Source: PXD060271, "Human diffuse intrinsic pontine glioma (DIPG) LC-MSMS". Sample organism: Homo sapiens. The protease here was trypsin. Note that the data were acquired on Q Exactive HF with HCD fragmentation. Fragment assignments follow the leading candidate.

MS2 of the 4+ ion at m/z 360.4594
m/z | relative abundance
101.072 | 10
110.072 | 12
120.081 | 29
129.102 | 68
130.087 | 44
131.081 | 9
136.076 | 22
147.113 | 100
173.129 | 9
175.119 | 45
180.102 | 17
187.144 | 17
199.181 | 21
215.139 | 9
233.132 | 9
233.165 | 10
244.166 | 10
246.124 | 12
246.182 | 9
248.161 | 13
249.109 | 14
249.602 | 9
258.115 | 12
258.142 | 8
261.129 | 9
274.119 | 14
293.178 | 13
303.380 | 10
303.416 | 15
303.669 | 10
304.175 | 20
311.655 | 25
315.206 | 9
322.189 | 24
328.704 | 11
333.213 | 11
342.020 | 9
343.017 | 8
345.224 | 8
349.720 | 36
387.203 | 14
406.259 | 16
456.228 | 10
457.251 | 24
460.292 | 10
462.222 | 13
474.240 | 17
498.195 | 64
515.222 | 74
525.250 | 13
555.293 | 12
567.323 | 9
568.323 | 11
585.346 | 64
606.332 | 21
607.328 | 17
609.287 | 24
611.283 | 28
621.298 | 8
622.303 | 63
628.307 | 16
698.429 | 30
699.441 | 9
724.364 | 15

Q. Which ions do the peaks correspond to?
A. 101.072 is a1, 129.102 is y1-H2O, 130.087 is y1-NH3, 147.113 is y1, 249.109 is b4-H2O++, 249.602 is b4-NH3++, 258.115 is b4++, 293.178 is y5++, 315.206 is y3, 349.720 is y6++, 406.259 is y7++, 498.195 is b4-NH3, 515.222 is b4, 568.323 is y5-NH3, 585.346 is y5, 611.283 is b5-NH3, 628.307 is b5, 698.429 is y6, 724.364 is b6-NH3

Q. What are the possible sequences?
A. QRDDILINRPAK
Match confidence: 99%

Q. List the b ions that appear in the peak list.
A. b4 and b5.

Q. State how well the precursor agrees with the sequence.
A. Error +2.3 ppm vs. calculated m/z 360.4586.

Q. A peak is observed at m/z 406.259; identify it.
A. m/z 406.259 is assigned as y7++, that is, the last 7 residues (LINRPAK), charge 2+.